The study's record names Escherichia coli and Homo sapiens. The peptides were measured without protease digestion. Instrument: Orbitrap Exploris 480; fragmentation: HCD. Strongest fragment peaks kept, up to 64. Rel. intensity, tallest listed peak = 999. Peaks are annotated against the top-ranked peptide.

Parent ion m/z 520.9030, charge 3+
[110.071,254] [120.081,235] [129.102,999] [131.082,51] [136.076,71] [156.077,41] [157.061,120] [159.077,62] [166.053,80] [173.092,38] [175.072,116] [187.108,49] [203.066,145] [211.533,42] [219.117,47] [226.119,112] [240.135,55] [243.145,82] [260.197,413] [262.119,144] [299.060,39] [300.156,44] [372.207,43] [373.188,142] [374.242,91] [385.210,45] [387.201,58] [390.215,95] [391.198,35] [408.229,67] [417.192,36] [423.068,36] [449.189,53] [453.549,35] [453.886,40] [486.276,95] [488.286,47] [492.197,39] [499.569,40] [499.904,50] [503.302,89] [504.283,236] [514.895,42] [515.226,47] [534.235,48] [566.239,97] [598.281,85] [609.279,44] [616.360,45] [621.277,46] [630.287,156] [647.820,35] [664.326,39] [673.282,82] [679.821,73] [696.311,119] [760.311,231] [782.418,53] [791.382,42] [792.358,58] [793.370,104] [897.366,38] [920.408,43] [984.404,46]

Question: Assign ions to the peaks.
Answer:
- 110.071: imm H
- 120.081: imm F
- 136.076: imm Y
- 166.053: y1+
- 175.072: a2+
- 203.066: b2+
- 417.192: y7-CH4SO++
- 449.189: y7++
- 453.549: y11+++
- 453.886: y11+++ iso1
- 499.569: precursor-CH4SO+++
- 499.904: precursor-CH4SO+++ iso1
- 514.895: precursor-H2O+++
- 515.226: precursor-NH3+++
- 566.239: y9++
- 609.279: y5-CH4SO+
- 621.277: y10-H2O++
- 630.287: y10++
- 647.820: y11-CH4SO++
- 664.326: b6+
- 673.282: y5+
- 679.821: y11++
- 696.311: y6-CH4SO+
- 760.311: y6+
- 897.366: y7+
- 920.408: y8-CH4SO+
- 984.404: y8+

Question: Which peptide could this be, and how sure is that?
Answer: SDVKFSHSGRYMM[Oxidation]
Confidence: fairly high
Competing matches: SDVKFSHSGRYM[Oxidation]M - very low
Same sequence; the site is what is uncertain.